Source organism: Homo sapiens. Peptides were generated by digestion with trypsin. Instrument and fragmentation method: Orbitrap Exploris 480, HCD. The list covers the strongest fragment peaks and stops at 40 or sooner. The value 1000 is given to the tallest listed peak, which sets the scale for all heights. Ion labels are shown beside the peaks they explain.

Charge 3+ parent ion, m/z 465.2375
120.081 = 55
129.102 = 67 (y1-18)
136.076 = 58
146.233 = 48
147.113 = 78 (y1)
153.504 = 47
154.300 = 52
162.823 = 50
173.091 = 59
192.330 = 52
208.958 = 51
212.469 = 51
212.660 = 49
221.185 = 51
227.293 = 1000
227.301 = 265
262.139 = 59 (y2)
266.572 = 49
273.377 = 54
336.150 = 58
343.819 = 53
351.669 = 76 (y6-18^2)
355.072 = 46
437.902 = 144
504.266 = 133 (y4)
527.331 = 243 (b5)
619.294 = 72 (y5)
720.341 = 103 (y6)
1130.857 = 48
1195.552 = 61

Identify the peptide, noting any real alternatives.
GRLTVM[Oxidation]TDLEDK
Est. probability: 0.99
Could also be: -

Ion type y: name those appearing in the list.
y1, y2, y4, y5 and y6.

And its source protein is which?
Vesicular integral-membrane protein VIP36 (LMAN2, Q12907), residues 222 to 233.

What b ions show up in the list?
b5.

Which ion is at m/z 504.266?
The ion observed at m/z 504.266 is y4. It represents the last 4 residues (LEDK), charge 1+.